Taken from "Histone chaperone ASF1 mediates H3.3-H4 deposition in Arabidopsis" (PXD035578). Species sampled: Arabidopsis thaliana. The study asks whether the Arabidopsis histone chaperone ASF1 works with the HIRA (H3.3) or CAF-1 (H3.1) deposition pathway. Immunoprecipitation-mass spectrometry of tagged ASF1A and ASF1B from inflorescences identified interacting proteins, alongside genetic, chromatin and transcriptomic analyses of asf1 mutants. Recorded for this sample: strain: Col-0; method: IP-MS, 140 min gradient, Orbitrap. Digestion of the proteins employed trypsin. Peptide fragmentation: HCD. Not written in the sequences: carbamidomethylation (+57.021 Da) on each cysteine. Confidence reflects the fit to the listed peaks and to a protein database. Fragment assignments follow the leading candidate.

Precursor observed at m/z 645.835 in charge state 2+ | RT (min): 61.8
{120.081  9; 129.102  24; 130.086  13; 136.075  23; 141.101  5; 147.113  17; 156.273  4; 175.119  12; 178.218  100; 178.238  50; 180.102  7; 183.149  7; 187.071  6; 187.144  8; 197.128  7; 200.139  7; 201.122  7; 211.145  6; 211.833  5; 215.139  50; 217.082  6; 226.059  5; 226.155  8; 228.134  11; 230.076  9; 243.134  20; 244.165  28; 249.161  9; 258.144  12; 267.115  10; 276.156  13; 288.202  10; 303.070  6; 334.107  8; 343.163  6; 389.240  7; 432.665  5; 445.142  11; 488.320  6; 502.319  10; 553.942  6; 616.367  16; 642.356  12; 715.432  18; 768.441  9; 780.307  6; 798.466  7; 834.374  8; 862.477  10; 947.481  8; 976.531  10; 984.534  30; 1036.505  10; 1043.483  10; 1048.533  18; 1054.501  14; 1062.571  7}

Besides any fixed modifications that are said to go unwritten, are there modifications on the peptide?
Modified: yes (oxidation on M5).

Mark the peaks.
147.113 y1+; 276.156 y2+; 389.240 y3+; 502.319 y4+; 616.367 y5+; 715.432 y6+; 862.477 y7+; 1048.533 y9+; 243.134 b2+; 129.102 y1-H2O+; 130.086 y1-NH3+; 258.144 y2-H2O+; 798.466 y7-CH4SO+; 984.534 y9-CH4SO+; 215.139 a2+; 334.107 internal GEM(ox)

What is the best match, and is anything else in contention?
{"LEGEM(ox)VNLLEK": 0.99}

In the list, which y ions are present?
y1, y2, y3, y4, y5, y6, y7 and y9.

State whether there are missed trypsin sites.
No missed cleavages.

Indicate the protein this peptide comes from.
PWWP domain-containing protein 3 (PDP3, Q9FNE4), residues 991 to 1001; it is shared, with other genes numbering 3.